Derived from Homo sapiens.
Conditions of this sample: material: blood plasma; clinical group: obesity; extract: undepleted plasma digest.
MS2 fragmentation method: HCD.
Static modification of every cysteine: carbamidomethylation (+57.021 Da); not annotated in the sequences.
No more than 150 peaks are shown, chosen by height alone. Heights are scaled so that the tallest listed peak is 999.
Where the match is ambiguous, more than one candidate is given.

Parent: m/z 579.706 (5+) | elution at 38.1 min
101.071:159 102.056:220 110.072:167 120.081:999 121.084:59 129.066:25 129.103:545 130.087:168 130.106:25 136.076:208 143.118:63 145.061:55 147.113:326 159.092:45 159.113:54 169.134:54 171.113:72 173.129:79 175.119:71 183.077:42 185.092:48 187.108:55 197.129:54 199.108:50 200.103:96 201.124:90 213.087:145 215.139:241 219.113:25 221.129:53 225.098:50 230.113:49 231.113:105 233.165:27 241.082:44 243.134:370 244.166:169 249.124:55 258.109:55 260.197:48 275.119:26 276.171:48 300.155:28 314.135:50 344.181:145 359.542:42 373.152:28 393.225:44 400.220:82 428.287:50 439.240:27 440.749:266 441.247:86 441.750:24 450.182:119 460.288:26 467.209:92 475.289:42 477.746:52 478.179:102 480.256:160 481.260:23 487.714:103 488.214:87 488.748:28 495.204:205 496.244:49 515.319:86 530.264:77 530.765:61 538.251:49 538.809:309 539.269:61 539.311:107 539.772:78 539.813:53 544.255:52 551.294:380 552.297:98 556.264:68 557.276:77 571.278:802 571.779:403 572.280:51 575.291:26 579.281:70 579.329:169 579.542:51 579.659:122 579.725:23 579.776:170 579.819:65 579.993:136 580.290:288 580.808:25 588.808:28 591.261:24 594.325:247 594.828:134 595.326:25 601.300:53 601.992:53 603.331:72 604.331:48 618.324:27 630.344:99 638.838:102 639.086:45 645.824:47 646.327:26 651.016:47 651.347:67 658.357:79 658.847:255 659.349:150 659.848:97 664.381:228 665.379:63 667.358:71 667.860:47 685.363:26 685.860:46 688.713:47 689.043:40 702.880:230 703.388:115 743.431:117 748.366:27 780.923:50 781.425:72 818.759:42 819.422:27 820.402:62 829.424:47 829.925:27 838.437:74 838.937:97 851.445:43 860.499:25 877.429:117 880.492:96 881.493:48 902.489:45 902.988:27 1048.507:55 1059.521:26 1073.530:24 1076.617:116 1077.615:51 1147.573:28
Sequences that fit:
1) LETPDFQLFKN[Deamidated]GVAQEPVHLDSPAIK	99%
Modifications: deamidation on N11; Monoisotopic mass: 2893.4862 Da; Matched intensity: 55%; Taxon: Homo sapiens; Residues the ladder does not order: L1-E2, F6-Q7, G12-V13, P17-V18, P23-A24
Matched peaks:
ion	m/z
y1	147.113
y2	260.197
y4	428.287
y5	515.319
y6	630.344
y7	743.431
y8	880.492
y8^2	440.749
y10	1076.617
y10^2	538.809
y10^3	359.542
y11^2	603.331
y12^2	667.358
y13^2	702.880
y15^2	780.923
y16^2	838.437
y17^2	902.489
y17^3	601.992
y18^3	651.016
y19^3	688.713
y22^3	818.759
b2	243.134
b3	344.181
b5	556.264
y1-18	129.103
y1-17	130.087
y11-18^2	594.325
y12-18^2	658.357
y12-17^2	658.847
y16-18^2	829.424
b5-18	538.251
b9-18	1073.530
a2	215.139
int(VA-28)	143.118
int(PV-28)	169.134
int(VA)	171.113
int(SP)	185.092
int(PV)	197.129
int(TP)	199.108
int(AQ)	200.103
int(PD)	213.087
int(QE-28)	230.113
int(QE)	258.109
int(FK)	276.171
int(TPD)	314.135
int(KN[Deamidated]GV)	400.220
int(PDFQ)	488.214
int(PDFQL)	601.300
int(PDFQLF)	748.366
immonium Q	101.071
immonium E	102.056
immonium H	110.072
immonium F	120.081
immonium F+i	121.084
y1-18+i	130.106
y8^2+i	441.247
y8^2+2i	441.750
y10^2+i	539.311
y10^2+2i	539.813
y11-18^2+i	594.828
y11-18^2+2i	595.326
y18^3+i	651.347
y12-17^2+i	659.349
y12-17^2+2i	659.848
y12^2+i	667.860
y19^3+i	689.043
y13^2+i	703.388
y15^2+i	781.425
y16-18^2+i	829.925
y16^2+i	838.937
y8+i	881.493
y17^2+i	902.988
y10+i	1077.615